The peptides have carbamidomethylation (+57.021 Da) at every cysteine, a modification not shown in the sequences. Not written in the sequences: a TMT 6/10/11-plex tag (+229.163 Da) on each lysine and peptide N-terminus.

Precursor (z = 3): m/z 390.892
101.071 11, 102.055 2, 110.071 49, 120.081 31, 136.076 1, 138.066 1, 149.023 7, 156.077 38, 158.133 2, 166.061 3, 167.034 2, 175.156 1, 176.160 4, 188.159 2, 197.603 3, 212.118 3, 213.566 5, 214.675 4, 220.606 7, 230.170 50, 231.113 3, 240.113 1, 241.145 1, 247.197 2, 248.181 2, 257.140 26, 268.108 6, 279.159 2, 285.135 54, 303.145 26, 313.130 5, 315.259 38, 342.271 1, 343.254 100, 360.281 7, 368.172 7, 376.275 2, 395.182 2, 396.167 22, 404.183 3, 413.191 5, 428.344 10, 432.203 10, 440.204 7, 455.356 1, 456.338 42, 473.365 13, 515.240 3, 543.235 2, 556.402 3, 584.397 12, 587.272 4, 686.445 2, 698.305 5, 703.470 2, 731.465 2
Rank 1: LIQFHFH (confidence 0.99)
Modifications: only the fixed ones
Theoretical neutral mass: 1169.6549 Da
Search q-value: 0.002
Source protein: Carbonic anhydrase 2 (CA2, P00918)
Species: Homo sapiens
Cleavage: one end was not made by the enzyme
Interpreted peaks: 101.07 = Q immonium | 110.07 = H immonium | 120.08 = F immonium | 138.07 = y_1-H2O | 156.08 = y_1 | 220.61 = y_3 2+ | 230.17 = whole tag | 285.14 = y_2-H2O | 303.15 = y_2 | 315.26 = a_1 | 343.25 = b_1 | 413.19 = internal QFH | 428.34 = a_2 | 432.20 = internal FHF | 440.20 = y_3 | 456.34 = b_2 | 556.40 = a_3 | 584.40 = b_3 | 587.27 = y_4 | 698.31 = y_5-NH3 | 703.47 = a_4 | 731.47 = b_4

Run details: Derived from Homo sapiens. Conditions of this sample: material: esophageal biopsy; multiplexed: Barrett's esophagus, paired adjacent normal and non-Barrett's control biopsies. The peptides result from digestion with trypsin. MS used: Q Exactive HF-X. Processing: isotope clusters collapsed and converted to charge 1; other peaks left as measured.